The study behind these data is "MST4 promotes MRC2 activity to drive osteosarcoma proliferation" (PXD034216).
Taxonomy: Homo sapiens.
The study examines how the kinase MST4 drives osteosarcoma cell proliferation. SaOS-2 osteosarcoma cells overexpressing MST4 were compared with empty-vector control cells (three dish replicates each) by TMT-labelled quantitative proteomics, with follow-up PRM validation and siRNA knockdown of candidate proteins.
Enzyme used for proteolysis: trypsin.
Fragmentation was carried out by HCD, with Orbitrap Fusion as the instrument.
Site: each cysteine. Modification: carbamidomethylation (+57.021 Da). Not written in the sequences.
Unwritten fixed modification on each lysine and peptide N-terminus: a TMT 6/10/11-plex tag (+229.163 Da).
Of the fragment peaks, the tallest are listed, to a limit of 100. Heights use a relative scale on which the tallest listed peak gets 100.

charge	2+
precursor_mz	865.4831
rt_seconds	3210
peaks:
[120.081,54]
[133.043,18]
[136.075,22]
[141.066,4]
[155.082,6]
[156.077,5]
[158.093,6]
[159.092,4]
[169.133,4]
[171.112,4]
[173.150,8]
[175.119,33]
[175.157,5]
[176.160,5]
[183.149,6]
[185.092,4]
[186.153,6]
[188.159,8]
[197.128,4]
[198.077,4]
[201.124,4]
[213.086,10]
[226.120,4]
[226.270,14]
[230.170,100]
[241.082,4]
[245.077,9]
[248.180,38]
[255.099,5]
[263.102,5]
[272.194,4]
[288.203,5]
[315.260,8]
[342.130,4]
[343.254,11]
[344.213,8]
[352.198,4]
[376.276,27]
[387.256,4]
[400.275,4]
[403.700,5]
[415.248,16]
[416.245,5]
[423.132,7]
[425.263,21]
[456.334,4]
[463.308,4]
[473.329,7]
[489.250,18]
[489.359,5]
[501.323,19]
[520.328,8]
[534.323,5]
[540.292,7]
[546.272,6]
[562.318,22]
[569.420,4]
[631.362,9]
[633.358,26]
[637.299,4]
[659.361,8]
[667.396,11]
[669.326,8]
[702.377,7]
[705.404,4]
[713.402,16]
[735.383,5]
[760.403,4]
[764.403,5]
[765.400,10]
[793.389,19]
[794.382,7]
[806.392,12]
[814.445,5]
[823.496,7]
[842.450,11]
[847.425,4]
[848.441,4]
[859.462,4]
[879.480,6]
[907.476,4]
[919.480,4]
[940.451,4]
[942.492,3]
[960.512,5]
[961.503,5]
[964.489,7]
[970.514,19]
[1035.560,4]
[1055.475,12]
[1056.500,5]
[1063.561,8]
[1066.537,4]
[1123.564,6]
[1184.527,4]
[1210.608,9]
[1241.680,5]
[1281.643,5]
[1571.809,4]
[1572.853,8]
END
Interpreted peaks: 230.170 -> tag ion, 120.081 -> immonium F, 376.276 -> y1, 489.250 -> b3, 667.396 -> y4, 631.362 -> a5, 520.328 -> y3, 1063.561 -> b9, 659.361 -> b5, 964.489 -> b8, 879.480 -> a7, 546.272 -> b4, 760.403 -> b6, 1035.560 -> a9, 907.476 -> b7, 463.308 -> y2
Putative peptide: SGDGITFGVFGSK
Certainty: 0.99
Other possibilities: n/a
Modified residues: only the fixed ones
Calculated mass: 1728.9452 Da
Error: +3.7 ppm
Share of listed intensity explained: 29%
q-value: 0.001
Neutral mass: 1728.952 Da